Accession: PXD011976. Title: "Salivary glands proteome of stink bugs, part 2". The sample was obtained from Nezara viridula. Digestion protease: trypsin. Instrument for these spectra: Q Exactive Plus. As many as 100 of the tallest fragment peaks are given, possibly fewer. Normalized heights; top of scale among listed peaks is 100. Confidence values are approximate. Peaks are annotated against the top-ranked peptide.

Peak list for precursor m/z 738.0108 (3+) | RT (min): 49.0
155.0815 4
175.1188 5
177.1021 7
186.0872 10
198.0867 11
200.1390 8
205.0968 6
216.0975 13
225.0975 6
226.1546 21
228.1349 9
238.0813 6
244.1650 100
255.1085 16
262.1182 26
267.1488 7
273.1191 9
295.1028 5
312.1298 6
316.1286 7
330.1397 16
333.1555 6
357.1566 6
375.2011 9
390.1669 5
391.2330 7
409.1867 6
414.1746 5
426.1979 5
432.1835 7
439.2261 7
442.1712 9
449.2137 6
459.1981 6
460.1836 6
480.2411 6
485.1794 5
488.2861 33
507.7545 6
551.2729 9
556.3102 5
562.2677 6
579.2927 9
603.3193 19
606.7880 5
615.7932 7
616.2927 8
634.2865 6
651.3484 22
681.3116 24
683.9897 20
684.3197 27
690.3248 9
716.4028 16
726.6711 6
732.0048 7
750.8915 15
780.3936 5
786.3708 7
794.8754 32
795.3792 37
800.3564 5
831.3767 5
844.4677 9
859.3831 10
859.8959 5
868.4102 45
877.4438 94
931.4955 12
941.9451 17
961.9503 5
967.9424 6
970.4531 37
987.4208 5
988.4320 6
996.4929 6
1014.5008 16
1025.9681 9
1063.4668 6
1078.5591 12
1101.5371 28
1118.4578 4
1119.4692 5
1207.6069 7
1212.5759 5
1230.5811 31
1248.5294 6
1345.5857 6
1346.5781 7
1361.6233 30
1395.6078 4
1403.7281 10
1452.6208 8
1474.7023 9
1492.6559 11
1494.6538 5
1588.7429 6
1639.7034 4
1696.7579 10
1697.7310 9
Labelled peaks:
m/z 244.17: y2 +PK
m/z 391.23: y3 +F
m/z 488.29: y4 +P
m/z 651.35: y5 +Y
m/z 780.39: y6 +E
m/z 877.44: y7 +P
m/z 439.23: y7²⁺
m/z 1014.50: y8 +H
m/z 507.75: y8²⁺
m/z 1101.54: y9 +S
m/z 551.27: y9²⁺
m/z 1230.58: y10 +E
m/z 615.79: y10²⁺
m/z 1361.62: y11 +M
m/z 681.31: y11²⁺
m/z 1474.70: y12 +L
m/z 1588.74: y13 +N
m/z 794.88: y13²⁺
m/z 868.41: y14²⁺ +F
m/z 941.95: y15²⁺ +F
m/z 970.45: y16²⁺ +G
m/z 273.12: b3 +GSQ
m/z 330.14: b4 +G
m/z 226.15: y2-H2O
m/z 996.49: y8-H2O
m/z 1212.58: y10-H2O
m/z 606.79: y10-H2O²⁺
m/z 859.90: y14-NH3²⁺
m/z 961.95: y16-NH3²⁺
m/z 1025.97: y17-NH3²⁺
m/z 255.11: b3-H2O
m/z 312.13: b4-H2O
m/z 459.20: b5-H2O
m/z 460.18: b5-NH3
m/z 732.00: p-H2O³⁺
m/z 177.10: int GF-CO
m/z 186.09: int QG
m/z 198.09: int SQ-H2O
m/z 200.14: int NL-CO
m/z 205.10: int GF
m/z 216.10: int SQ
m/z 225.10: int SH
m/z 228.13: int NL
m/z 262.12: int FN
m/z 333.16: int QGF
m/z 375.20: int FNL
m/z 390.17: int PEY
m/z 409.19: int FFN
m/z 485.18: int MESH
m/z 634.29: int PEYPF
m/z 616.29: y10²⁺ M+1
m/z 795.38: y13²⁺ M+1
Peptide: GSQGFFNLMESHPEYPFPK
Estimated probability: 99%
Alternative assignments: none
Mods: none
Theoretical neutral mass: 2211.0095 Da
Precursor mass error: +0.5 ppm
Bonds covered: 15 of 18
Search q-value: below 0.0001
Protein: NADP-dependent oxidoreductase domain-containing protein (NEZAVI_LOCUS1984, A0A9P0H0Z8)
Protein positions: 319-337
Neutral mass: 2211.011 Da